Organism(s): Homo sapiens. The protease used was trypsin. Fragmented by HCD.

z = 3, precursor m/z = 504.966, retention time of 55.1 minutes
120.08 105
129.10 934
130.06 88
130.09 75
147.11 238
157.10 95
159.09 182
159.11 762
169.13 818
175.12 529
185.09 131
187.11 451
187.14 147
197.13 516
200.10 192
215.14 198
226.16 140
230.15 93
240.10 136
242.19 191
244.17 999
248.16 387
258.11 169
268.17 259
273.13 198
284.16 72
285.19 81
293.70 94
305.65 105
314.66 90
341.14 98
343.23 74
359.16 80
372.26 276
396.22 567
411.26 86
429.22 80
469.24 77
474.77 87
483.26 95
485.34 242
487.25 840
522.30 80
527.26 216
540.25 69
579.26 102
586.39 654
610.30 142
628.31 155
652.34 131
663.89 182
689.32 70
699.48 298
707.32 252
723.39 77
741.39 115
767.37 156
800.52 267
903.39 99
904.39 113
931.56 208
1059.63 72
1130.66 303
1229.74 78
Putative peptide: VSPVAQMTLTLKPK
Conf.: 99%
Elemental formula: C68H121N17O19S
Calculated monoisotopic mass: 1511.8745 Da
Organism: Homo sapiens
Ion assignments:
ion	m/z
y1-H2O	129.10
y1-NH3	130.09
y1	147.11
a2	159.11
b2	187.11
y2-H2O	226.16
y2	244.17
int(PVA)	268.17
b3	284.16
y5++	293.70
int(TLK)	343.23
y3	372.26
int(PVAQ)	396.22
y4	485.34
int(PVAQM)	527.26
y5	586.39
int(PVAQMT)	628.31
y12++	663.89
y6	699.48
y7	800.52
y8	931.56
y9	1059.63
y10	1130.66